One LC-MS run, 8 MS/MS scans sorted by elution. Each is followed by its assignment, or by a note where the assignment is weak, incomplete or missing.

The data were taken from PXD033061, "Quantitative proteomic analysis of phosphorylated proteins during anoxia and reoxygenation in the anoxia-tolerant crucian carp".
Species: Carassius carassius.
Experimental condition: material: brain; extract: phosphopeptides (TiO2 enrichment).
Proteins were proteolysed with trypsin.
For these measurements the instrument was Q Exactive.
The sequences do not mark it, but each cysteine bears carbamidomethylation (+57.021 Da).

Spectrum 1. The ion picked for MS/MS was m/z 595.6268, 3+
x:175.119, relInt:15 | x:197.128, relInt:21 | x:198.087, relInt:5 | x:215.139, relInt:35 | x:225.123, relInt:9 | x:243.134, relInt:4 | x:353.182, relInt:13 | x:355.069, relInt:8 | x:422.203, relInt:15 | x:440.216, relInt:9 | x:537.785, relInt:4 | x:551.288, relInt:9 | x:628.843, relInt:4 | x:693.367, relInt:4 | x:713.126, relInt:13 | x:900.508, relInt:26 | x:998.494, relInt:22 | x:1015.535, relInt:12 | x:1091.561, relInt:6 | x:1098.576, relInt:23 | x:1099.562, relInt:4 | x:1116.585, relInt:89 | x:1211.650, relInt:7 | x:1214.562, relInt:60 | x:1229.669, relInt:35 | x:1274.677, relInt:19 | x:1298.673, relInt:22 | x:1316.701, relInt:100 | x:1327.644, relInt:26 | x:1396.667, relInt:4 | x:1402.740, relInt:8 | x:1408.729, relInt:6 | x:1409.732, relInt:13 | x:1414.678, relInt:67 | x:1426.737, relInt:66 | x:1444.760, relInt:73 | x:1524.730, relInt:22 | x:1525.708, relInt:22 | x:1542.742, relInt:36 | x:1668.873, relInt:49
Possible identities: {"EIQSITDSSRGS[Phospho]IRR": "low, 50%", "EIQSITDS[Phospho]SRGSIRR": "very low, 25%", "EIQSITDSS[Phospho]RGSIRR": "very low, 20%"}
The site of the modification is ambiguous.
Measured neutral mass: 1783.859 Da
Peak identities (best match): 175.119 = y1; 998.494 = y8; 1214.562 = y10; 1327.644 = y11; 1414.678 = y12; 1542.742 = y13; 243.134 = b2; 900.508 = y8-H3PO4; 1015.535 = y9-H3PO4; 1116.585 = y10-H3PO4; 1229.669 = y11-H3PO4; 1316.701 = y12-H3PO4; 1396.667 = y12-H2O; 1444.760 = y13-H3PO4; 1524.730 = y13-H2O; 1525.708 = y13-NH3; 225.123 = b2-H2O; 353.182 = b3-H2O; 440.216 = b4-H2O; 215.139 = a2

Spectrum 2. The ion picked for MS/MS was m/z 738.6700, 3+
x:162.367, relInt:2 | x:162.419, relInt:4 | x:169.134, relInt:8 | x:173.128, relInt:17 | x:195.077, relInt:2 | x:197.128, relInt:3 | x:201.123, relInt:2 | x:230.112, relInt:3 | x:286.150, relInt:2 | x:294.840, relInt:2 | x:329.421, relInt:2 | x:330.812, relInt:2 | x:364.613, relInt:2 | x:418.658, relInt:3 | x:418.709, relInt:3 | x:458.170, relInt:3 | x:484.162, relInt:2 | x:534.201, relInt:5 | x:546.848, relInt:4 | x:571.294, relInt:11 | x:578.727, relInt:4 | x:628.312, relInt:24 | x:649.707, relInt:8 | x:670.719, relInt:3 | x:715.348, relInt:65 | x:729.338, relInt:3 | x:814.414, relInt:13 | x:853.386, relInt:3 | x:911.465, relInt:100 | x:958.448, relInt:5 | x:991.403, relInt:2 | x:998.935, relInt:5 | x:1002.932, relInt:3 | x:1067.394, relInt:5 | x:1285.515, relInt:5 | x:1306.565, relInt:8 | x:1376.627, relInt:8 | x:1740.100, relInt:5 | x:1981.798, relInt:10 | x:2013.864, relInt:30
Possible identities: {"SLPNS[Phospho]PSHSGASTPVSGPGQNR": "low, 55%", "SLPNSPSHS[Phospho]GASTPVSGPGQNR": "very low, 10%", "SLPNSPS[Phospho]HSGASTPVSGPGQNR": "very low, 10%", "SLPNSPSHSGAS[Phospho]TPVSGPGQNR": "very low, 5%"}
The site of the modification is ambiguous.
Protein: Arf-GAP with GTPase, ANK repeat and PH domain-containing protein 1-like isoform X3 (LOC113065684, A0A6P6M8J3)
Measured neutral mass: 2212.988 Da
Peak identities (best match): 571.294 = y5; 286.150 = y5(2+); 628.312 = y6; 715.348 = y7; 814.414 = y8; 911.465 = y9; 2013.864 = y20; 201.123 = b2; 958.448 = y20-H3PO4(2+); 998.935 = y20-NH3(2+); 1285.515 = b13-H2O; 173.128 = a2; 169.134 = int(PV-CO); 197.128 = int(PV)

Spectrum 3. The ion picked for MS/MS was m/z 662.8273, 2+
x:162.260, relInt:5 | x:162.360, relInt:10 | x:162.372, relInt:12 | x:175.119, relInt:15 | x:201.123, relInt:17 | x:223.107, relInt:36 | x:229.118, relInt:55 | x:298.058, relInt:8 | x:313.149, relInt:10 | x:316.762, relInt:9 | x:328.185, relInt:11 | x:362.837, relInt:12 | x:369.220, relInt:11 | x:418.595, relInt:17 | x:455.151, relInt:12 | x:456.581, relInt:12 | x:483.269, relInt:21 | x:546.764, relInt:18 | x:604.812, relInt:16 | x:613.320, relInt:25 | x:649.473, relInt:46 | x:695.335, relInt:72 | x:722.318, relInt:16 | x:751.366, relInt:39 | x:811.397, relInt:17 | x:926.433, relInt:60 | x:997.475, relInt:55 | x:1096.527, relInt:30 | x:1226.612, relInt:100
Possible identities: {"VEVADVNDNPPR": "high, 99%"}
Formula: C55H89N17O21
Precursor mass error: -1.4 ppm
Bonds covered: 8 of 11
Measured neutral mass: 1323.640 Da
Peak identities: 175.119 = y1; 369.220 = y3; 483.269 = y4; 811.397 = y7; 926.433 = y8; 997.475 = y9; 1096.527 = y10; 229.118 = b2; 328.185 = b3; 613.320 = b6; 201.123 = a2

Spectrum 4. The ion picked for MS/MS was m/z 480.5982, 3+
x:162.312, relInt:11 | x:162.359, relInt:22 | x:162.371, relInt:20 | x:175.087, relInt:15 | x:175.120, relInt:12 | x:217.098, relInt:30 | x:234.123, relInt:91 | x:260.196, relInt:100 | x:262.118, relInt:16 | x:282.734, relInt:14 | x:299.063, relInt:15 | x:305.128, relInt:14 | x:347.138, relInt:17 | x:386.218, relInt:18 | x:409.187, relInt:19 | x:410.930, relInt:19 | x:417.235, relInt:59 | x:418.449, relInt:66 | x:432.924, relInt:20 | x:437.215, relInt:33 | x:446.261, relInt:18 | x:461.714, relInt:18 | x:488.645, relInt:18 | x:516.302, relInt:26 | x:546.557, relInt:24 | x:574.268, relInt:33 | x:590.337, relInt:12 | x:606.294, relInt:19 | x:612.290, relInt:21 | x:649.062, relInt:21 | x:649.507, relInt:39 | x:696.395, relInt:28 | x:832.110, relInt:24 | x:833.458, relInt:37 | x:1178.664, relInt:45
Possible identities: {"NFFVVHHLADLK": "high, 99%"}
Formula: C69H102N18O16
Precursor mass error: +0.5 ppm
Bonds covered: 5 of 11
Protein: Phospholipase (LOC113077441, A0A6P6NBN4)
Measured neutral mass: 1438.773 Da
Peak identities: 260.196 = y2; 446.261 = y4; 833.458 = y7; 417.235 = y7(2+); 516.302 = y9(2+); 1178.664 = y10; 262.118 = b2; 409.187 = b3; 234.123 = a2; 437.215 = int(HLAD)

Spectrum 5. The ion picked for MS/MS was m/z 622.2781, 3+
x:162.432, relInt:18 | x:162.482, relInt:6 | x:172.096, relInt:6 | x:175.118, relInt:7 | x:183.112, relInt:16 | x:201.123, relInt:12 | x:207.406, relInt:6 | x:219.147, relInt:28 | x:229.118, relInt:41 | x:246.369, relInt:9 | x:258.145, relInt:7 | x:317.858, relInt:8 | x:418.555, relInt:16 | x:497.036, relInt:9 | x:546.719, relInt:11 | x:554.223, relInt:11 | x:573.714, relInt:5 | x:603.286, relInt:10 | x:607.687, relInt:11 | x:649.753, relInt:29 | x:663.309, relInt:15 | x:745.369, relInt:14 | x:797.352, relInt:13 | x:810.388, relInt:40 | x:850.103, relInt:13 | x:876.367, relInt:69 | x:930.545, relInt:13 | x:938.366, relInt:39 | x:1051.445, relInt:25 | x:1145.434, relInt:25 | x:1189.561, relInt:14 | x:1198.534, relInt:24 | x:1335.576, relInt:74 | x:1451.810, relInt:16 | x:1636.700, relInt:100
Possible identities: {"LDATEHFLDCMEQQK": "high, 99%"}
Formula: C78H121N21O28S2
Precursor mass error: -0.4 ppm
Bonds covered: 6 of 14
Protein: Voltage-dependent P/Q-type calcium channel subunit alpha-1A (cacna1aa, A0A6P6JNM7)
Measured neutral mass: 1863.812 Da
Peak identities: 663.309 = y5; 938.366 = y7; 1051.445 = y8; 1335.576 = y10; 1636.700 = y13; 876.367 = y14(2+); 229.118 = b2; 258.145 = y2-NH3; 201.123 = a2

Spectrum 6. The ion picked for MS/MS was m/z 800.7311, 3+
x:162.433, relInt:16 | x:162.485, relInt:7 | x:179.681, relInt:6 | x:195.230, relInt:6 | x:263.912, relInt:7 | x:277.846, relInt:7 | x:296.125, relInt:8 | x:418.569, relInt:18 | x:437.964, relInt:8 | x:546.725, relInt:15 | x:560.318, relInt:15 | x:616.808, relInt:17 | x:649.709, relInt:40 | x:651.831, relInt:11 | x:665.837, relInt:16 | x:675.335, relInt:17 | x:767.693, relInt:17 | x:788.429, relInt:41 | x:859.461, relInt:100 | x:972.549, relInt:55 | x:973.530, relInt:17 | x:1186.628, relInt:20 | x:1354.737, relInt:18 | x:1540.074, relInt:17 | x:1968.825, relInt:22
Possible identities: {"YRLEKEES[Phospho]VDVLAIDNTAVR": "fairly high, 90%"}
Formula: C100H167N28O38P
Precursor mass error: -0.8 ppm
Bonds covered: 6 of 19
Protein: Methylmalonyl-CoA mutase, mitochondrial (LOC113120482, A0A6P6RKZ7)
Measured neutral mass: 2399.171 Da
Peak identities: 560.318 = y5; 675.335 = y6; 788.429 = y7; 859.461 = y8; 972.549 = y9; 1186.628 = y11; 1354.737 = y13-H3PO4; 665.837 = b11-H3PO4(2+)

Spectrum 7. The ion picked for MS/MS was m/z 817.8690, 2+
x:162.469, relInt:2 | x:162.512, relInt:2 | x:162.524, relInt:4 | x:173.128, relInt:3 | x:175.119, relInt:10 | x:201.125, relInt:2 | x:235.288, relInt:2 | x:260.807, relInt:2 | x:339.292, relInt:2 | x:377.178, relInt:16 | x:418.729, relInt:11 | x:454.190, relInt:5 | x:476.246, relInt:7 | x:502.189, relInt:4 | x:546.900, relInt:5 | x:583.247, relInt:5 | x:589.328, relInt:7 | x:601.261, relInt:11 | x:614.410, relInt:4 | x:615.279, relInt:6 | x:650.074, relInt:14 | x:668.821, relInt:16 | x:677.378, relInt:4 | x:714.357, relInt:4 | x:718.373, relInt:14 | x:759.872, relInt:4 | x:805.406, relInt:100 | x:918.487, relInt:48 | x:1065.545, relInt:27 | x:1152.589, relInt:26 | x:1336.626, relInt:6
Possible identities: {"VTS[Phospho]DSFISELVSDR": "high, 98%"}
Formula: C66H108N17O29P
Precursor mass error: -0.1 ppm
Bonds covered: 9 of 13
Protein: Tectonin beta-propeller repeat-containing protein 1 (LOC113111770, A0A6P6QH41)
Measured neutral mass: 1633.723 Da
Peak identities: 175.119 = y1; 377.178 = y3; 476.246 = y4; 589.328 = y5; 718.373 = y6; 805.406 = y7; 918.487 = y8; 1152.589 = y10; 201.125 = b2; 1336.626 = y12-H3PO4; 668.821 = y12-H3PO4(2+); 173.128 = a2

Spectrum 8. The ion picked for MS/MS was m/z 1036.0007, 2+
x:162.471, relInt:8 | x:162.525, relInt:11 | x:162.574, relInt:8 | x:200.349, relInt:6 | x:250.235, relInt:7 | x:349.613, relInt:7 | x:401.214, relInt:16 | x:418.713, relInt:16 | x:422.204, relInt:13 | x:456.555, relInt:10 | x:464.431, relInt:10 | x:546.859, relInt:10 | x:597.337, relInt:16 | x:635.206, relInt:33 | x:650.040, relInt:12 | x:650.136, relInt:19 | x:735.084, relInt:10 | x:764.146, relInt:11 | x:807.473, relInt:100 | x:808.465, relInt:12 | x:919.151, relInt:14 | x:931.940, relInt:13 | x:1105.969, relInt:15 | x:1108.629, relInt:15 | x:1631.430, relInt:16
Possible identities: {"[Gln->pyro-Glu]-QNT[Phospho]IDLSQMAVPIPVPER": "medium, 65%", "[Gln->pyro-Glu]-QNTIDLS[Phospho]QMAVPIPVPER": "very low, 25%"}
The site of the modification is ambiguous.
Measured neutral mass: 2069.987 Da
Peak identities (best match): 401.214 = y3; 597.337 = y5; 807.473 = y7; 1108.629 = y10; 635.206 = b5; 422.204 = b4-H3PO4